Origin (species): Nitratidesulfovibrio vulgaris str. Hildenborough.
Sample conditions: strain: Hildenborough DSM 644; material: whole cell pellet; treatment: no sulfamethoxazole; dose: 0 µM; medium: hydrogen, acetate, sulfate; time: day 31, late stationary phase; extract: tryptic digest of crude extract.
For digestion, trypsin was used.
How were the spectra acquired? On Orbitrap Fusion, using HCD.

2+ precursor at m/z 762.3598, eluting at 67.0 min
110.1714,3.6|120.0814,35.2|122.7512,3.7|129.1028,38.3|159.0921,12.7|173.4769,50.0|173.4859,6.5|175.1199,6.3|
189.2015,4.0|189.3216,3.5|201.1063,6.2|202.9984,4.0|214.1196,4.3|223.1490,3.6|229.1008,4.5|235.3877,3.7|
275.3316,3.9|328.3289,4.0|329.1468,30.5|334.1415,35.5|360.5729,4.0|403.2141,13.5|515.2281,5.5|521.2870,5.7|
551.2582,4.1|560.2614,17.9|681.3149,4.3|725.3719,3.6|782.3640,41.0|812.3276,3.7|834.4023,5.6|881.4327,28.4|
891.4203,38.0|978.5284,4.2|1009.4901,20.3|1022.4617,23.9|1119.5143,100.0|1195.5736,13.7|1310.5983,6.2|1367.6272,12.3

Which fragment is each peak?
  175.1199 y1
  521.2870 y4
  681.3149 y5
  782.3640 y6
  881.4327 y7
  1009.4901 y8
  1195.5736 y9
  1310.5983 y10
  1367.6272 y11
  214.1196 b2
  329.1468 b3
  515.2281 b4
  129.1028 a1
  120.0814 imm(F)
  159.0921 imm(W)

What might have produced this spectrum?
#1 [+57.0215]-VGDWQVTC[+57.0215]FAQR (strong)

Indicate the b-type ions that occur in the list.
b2, b3 and b4.

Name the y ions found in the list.
y1, y4, y5, y6, y7, y8, y9, y10 and y11.